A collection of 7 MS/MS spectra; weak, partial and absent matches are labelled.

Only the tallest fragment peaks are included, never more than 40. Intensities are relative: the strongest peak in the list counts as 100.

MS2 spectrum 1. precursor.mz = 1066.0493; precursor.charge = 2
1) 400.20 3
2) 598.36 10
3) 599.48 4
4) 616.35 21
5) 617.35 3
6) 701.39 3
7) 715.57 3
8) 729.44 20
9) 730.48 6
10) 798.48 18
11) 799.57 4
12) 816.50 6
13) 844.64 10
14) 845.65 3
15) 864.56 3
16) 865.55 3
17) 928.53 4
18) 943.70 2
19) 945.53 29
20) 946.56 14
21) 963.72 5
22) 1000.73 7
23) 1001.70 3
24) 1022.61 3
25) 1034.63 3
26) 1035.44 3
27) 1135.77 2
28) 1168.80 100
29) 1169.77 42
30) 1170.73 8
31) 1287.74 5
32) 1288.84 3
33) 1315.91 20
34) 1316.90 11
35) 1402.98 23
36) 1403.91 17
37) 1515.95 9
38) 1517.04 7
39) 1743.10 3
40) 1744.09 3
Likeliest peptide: [Carbamidomethyl]-VQDSEISFPAGVEVQVLEK
Confidence in the match: weak, 45%
Next best: VQD[Carbamidomethyl]SEISFPAGVEVQVLEK (very weak, 20%); VQDSE[Carbamidomethyl]ISFPAGVEVQVLEK (very weak, 5%); other (very weak, 30%)
The fragments leave the site open.
Marked peaks (best match):
mz,ion
715.57,y6
844.64,y7 +E
943.70,y8 +V
1000.73,y9 +G
1168.80,y11 +PA
1315.91,y12 +F
1402.98,y13 +S
1515.95,y14 +I
400.20,b3 +[Carbamidomethyl]-VQD
616.35,b5 +SE
729.44,b6 +I
816.50,b7 +S
963.72,b8 +F
1287.74,b12
1743.10,b16
598.36,b5-18
798.48,b7-18
945.53,b8-18
701.39,a6
617.35,b5 isotope
730.48,b6 isotope
845.65,y7 isotope
1001.70,y9 isotope
1169.77,y11 isotope
1288.84,b12 isotope
1316.90,y12 isotope
1403.91,y13 isotope
1517.04,y14 isotope
1744.09,b16 isotope

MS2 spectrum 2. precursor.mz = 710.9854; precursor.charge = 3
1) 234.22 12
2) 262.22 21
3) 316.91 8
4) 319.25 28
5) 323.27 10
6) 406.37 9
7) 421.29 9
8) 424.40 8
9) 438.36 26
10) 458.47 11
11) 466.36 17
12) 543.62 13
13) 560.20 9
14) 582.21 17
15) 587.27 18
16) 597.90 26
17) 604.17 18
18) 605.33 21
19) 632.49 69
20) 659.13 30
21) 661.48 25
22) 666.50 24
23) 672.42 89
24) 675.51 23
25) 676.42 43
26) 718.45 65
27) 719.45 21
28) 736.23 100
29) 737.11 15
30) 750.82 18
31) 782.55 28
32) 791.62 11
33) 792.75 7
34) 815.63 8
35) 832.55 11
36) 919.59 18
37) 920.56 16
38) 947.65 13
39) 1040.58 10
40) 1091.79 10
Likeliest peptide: [Carbamidomethyl]-SEDSELPPQTASEAPSEGSR
Confidence in the match: very weak, 25%
Next best: other (moderate, 75%)
Marked peaks:
mz,ion
262.22,y2 +SR
319.25,y3 +G
632.49,y6 +PSE
316.91,y6^2
832.55,y8 +EA
919.59,y9 +S
659.13,y13^2
605.33,b5
718.45,b6 +L
1040.58,b9 +PPQ
750.82,b14^2
587.27,b5-18
597.90,b11-18^2
719.45,b6 isotope

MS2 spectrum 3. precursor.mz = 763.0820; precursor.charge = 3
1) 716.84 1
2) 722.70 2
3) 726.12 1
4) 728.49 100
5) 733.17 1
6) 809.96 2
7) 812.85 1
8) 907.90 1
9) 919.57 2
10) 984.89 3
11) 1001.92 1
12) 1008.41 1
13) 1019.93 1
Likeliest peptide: unidentified

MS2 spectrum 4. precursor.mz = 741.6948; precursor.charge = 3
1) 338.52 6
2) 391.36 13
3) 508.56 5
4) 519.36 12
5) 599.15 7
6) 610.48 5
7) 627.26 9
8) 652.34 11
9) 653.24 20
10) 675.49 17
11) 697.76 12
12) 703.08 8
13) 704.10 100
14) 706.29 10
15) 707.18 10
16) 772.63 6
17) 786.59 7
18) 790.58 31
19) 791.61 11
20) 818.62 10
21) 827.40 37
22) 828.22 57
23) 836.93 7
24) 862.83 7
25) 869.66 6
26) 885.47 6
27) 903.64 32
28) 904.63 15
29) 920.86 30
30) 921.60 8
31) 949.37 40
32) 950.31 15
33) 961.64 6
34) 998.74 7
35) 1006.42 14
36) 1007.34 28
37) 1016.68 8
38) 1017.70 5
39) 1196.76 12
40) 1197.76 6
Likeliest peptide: NPNGWWYC[Carbamidomethyl]Q[Deamidated]ILDGVKPFK
Confidence in the match: weak, 45%
Next best: NPN[Deamidated]GWWYC[Carbamidomethyl]QILDGVKPFK (weak, 45%)
The fragments leave the site open.
Taxon: Homo sapiens
Marked peaks (best match):
mz,ion
391.36,y3 +PFK
519.36,y4 +K
675.49,y6 +GV
338.52,y6^2
790.58,y7 +D
903.64,y8 +L
1016.68,y9 +I
653.24,y11^2 +C[Carbamidomethyl]Q[Deamidated]
828.22,y13^2 +WY
920.86,y14^2 +W
949.37,y15^2 +G
1006.42,y16^2 +N
704.10,y17^3 +P
772.63,y7-18
998.74,y9-18
791.61,y7 isotope
904.63,y8 isotope
1017.70,y9 isotope

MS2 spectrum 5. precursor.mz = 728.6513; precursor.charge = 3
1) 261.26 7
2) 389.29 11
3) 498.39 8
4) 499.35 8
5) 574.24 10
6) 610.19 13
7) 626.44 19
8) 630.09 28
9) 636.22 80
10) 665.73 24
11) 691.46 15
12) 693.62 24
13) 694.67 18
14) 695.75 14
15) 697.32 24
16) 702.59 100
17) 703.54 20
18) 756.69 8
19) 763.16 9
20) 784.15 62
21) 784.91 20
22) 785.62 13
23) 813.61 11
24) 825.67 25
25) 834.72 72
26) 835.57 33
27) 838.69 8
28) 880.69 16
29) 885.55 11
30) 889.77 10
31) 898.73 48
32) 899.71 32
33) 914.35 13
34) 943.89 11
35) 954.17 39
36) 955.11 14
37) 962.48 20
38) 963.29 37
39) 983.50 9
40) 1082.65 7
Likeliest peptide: FIQQTYPSGGEEQAQYC[Carbamidomethyl]R, carrying a sodium ion in place of a proton (+21.982 Da) at an undetermined site
Confidence in the match: strong, 90%
Taxon: Homo sapiens
Marked peaks:
mz,ion
498.39,y3 +YC[Carbamidomethyl]R
626.44,y4 +Q
697.32,y5 +A
610.19,y10^2
702.59,y12^2 +PS
784.15,y13^2 +Y
834.72,y14^2 +T
898.73,y15^2 +Q
962.48,y16^2 +Q
261.26,b2 +FI
389.29,b3 +Q
499.35,b4-18
825.67,y6 or y14-18^2

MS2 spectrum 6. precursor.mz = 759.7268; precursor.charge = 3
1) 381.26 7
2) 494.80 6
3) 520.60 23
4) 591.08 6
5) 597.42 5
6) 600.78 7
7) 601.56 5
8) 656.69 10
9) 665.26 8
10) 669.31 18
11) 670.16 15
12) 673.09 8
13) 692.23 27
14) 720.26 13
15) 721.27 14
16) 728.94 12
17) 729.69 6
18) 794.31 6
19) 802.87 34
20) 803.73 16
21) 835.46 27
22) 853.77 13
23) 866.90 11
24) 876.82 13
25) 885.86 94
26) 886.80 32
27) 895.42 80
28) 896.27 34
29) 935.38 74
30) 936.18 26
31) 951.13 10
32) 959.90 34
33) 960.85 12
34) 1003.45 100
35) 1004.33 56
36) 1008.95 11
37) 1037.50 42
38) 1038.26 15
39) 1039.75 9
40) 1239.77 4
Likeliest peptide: DGVSEGQFQQ[Deamidated]VLHHELLAIR
Confidence in the match: weak, 45%
Next best: DGVSEGQFQ[Deamidated]QVLHHELLAIR (very weak, 25%); DGVSEGQ[Deamidated]FQQVLHHELLAIR (very weak, 15%); other (very weak, 15%)
The fragments leave the site open.
Taxon: Homo sapiens
Marked peaks (best match):
mz,ion
494.80,y8^2
600.78,y10^2 +VL
665.26,y11^2 +Q[Deamidated]
729.69,y12^2 +Q
802.87,y13^2 +F
866.90,y14^2 +Q
895.42,y15^2 +G
597.42,y15^3
1003.45,y17^2 +SE
669.31,y17^3
673.09,b7
951.13,b17-18^2 or y16-18^2
959.90,b17^2 or y16^2

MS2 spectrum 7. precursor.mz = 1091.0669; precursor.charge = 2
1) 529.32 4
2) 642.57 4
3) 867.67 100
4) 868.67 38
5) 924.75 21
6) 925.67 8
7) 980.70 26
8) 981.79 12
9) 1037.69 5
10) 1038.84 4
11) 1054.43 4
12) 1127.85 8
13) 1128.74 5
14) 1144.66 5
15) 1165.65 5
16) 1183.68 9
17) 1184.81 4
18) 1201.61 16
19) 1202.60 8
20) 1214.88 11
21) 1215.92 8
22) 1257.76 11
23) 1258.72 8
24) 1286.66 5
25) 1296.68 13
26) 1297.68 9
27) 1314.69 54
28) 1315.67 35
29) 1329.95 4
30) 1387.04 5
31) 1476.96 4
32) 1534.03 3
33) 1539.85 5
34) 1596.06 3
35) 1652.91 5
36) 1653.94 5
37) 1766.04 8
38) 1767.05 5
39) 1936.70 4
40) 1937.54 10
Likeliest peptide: [Carbamidomethyl]-ELFEEFDSFLPGAIIGIAR
Confidence in the match: very weak, 30%
Next best: ELFE[Carbamidomethyl]EFDSFLPGAIIGIAR (very weak, 10%); ELFEE[Carbamidomethyl]FDSFLPGAIIGIAR (very weak, 10%); E[Carbamidomethyl]LFEEFDSFLPGAIIGIAR (very weak, 10%); other (weak, 40%)
The fragments leave the site open.
Marked peaks (best match):
mz,ion
529.32,y5
642.57,y6 +I
867.67,y9 +PGA
980.70,y10 +L
1127.85,y11 +F
1214.88,y12 +S
1329.95,y13 +D
1476.96,y14 +F
1054.43,b8
1201.61,b9 +F
1314.69,b10 +L
1539.85,b13 +PGA
1652.91,b14 +I
1766.04,b15 +I
1183.68,b9-18
1296.68,b10-18
1286.66,a10
868.67,y9 isotope
981.79,y10 isotope
1128.74,y11 isotope
1184.81,b9-18 isotope
1202.60,b9 isotope
1215.92,y12 isotope
1297.68,b10-18 isotope
1315.67,b10 isotope
1653.94,b14 isotope
1767.05,b15 isotope

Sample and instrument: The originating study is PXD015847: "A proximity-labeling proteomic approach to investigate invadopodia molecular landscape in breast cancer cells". Species: Homo sapiens. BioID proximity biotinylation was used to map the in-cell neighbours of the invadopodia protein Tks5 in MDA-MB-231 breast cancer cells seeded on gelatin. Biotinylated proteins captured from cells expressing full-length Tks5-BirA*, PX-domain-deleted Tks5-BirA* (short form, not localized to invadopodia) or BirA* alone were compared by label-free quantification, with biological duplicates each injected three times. Protease for the digest: trypsin. Mass spectrometer used: LTQ Orbitrap Velos. Fragments were measured at unit resolution, so match them within 0.5 m/z.